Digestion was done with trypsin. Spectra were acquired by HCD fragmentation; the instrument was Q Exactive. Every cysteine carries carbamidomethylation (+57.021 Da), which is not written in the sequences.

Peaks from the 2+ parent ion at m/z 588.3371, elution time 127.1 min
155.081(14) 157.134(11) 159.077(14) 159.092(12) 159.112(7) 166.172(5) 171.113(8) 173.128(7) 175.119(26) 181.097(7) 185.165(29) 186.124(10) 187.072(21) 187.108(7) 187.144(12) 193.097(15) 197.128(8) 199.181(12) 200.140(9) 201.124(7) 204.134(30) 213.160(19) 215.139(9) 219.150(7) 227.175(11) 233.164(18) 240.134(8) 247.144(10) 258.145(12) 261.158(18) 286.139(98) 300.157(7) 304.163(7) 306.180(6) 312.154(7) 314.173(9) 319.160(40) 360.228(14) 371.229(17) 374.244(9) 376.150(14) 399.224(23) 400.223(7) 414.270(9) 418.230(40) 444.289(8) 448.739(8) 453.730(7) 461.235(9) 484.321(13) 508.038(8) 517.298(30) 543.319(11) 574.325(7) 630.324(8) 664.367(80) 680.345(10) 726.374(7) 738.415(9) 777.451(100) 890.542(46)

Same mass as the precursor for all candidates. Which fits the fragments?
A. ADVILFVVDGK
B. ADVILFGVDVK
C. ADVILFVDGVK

Option A: ADVILFVVDGK. Tally of matched b and y ions: 10 for A, 7 for B and 8 for C.

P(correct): 0.99
Peaks accounted for: 159.08 a2+ | 185.17 internal-VI-CO | 186.12 y2-H2O+ | 187.07 b2+ | 187.11 y2-NH3+ | 199.18 internal-IL-CO | 204.13 y2+ | 213.16 internal-VI | 219.15 internal-FV-CO | 227.18 internal-IL | 233.16 internal-LF-CO | 247.14 internal-FV | 258.15 a3+ | 261.16 internal-LF | 286.14 b3+ | 314.17 internal-VVD | 319.16 y3+ | 360.23 internal-LFV | 371.23 a4+ | 374.24 internal-ILF | 399.22 b4+ | 400.22 y4-H2O+ | 418.23 y4+ | 517.30 y5+ | 664.37 y6+ | 777.45 y7+ | 890.54 y8+